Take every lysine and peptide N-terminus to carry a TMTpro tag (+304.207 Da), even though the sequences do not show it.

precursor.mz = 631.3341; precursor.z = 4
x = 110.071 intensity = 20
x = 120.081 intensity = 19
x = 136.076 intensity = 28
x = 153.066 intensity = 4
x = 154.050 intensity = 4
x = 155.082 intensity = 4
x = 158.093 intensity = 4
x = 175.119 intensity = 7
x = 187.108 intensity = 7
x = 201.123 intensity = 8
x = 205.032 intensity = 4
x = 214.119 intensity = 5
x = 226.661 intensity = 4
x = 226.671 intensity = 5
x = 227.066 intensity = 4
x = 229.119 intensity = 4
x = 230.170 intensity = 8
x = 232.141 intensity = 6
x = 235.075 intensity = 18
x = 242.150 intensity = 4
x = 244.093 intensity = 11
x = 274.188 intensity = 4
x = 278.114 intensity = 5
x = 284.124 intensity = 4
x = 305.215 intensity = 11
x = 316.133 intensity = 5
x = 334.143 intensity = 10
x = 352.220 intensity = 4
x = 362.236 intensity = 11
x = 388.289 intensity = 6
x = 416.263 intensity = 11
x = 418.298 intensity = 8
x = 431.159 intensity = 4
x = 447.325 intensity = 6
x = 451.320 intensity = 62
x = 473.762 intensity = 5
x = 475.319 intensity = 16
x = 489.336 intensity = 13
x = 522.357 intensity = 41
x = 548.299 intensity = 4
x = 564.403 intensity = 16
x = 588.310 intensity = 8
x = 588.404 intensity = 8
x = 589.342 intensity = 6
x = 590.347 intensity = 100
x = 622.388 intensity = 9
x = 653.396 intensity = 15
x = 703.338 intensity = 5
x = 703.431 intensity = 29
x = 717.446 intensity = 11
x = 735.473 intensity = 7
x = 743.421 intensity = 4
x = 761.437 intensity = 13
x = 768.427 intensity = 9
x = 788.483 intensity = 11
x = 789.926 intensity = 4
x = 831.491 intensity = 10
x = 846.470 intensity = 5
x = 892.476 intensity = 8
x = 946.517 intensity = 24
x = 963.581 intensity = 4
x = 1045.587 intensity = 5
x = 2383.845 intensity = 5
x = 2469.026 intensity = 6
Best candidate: GIDIQDVSM(ox)VVNYDMAK
Est. probability: 0.99
Modifications: oxidation on M9
Formula: C97[13C]14H182N22[15N]4O35S2
Mass error: +0.8 ppm
Explained intensity: 61%
Bonds covered: 11 of 16
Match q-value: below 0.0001
Source protein: Probable ATP-dependent RNA helicase DDX23 (DDX23, Q9BUQ8)
Protein positions: 727-743
Precursor neutral mass: 2521.307 Da
Identified fragments:
m/z 136.076: Imm-Y
m/z 187.108: internal VS
m/z 201.123: internal ID-CO
m/z 214.119: internal VN
m/z 229.119: internal ID
m/z 235.075: internal SM(ox)
m/z 242.150: internal IQ
m/z 244.093: internal QD
m/z 278.114: internal NY
m/z 305.215: cleaved tag
m/z 316.133: internal VSM(ox)-H2O
m/z 334.143: internal VSM(ox)
m/z 362.236: b1+
m/z 447.325: a2+
m/z 451.320: y1+
m/z 475.319: b2+
m/z 522.357: y2+
m/z 590.347: b3+
m/z 653.396: y3+
m/z 703.431: b4+
m/z 768.427: y4+
m/z 831.491: b5+
m/z 946.517: b6+
m/z 1045.587: b7+

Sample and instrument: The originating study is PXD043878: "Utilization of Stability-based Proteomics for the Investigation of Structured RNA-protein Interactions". The sample was prepared from Homo sapiens. The sample: strain: LNCaP; material: nuclear lysate. Proteins were proteolysed with trypsin. Instrument: Orbitrap Exploris 480; fragmentation: HCD.